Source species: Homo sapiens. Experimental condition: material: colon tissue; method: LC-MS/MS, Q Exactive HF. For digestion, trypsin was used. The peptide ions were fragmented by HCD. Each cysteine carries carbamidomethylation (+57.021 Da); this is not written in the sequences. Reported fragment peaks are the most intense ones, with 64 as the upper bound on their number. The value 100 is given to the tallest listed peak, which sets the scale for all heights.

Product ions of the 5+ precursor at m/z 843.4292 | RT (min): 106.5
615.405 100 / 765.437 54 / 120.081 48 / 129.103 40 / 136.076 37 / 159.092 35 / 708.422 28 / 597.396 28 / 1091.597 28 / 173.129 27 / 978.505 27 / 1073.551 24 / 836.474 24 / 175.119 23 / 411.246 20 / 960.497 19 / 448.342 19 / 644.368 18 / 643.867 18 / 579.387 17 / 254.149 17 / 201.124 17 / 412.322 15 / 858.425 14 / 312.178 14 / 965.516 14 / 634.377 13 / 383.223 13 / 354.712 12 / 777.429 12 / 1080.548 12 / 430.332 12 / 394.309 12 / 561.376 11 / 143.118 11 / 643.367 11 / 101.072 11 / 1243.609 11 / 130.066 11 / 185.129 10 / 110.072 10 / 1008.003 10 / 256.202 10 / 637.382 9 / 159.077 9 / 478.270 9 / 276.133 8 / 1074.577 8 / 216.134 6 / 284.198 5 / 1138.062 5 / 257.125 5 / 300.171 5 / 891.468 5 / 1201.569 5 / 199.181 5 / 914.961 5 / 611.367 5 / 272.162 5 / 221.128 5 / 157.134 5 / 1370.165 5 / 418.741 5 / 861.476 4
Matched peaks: y(1) at 175.119, y(2) at 312.178, y(3) at 411.246, y(5) at 611.367, y(6) at 708.422, y(6)++ at 354.712, y(7) at 765.437, y(7)++ at 383.223, y(8) at 836.474, y(8)++ at 418.741, y(9) at 965.516, y(10) at 1080.548, y(11) at 1243.609, y(15)++ at 858.425, y(16)++ at 914.961, y(17)++ at 1008.003, y(20)++ at 1201.569, b(4) at 478.270, b(6) at 777.429, b(8) at 891.468, b(9) at 978.505, b(10) at 1091.597, b(9)-H2O at 960.497, int LA-CO at 157.134, int AS at 159.077, int SI-CO at 173.129, int LA at 185.129, int SI at 201.124, int SK at 216.134, int LAS-H2O at 254.149, int QQ at 257.125, int LAS at 272.162, int FQ at 276.133, int WI at 300.171, imm(Q) at 101.072, imm(H) at 110.072, imm(F) at 120.081, imm(Y) at 136.076, imm(W) at 159.092
Top candidate: KYSVWIGGSILASLSTFQQMWISKQEYDEAGPSIVHR isolated at M+1
How sure: favoured
Could also be: KYSVWIGGSILASLSTFQQ[+0.9840]MWISKQEYDEAGPSIVHR [outside chance]; KYSVWIGGSILASLSTFQ[+0.9840]QMWISKQEYDEAGPSIVHR [outside chance]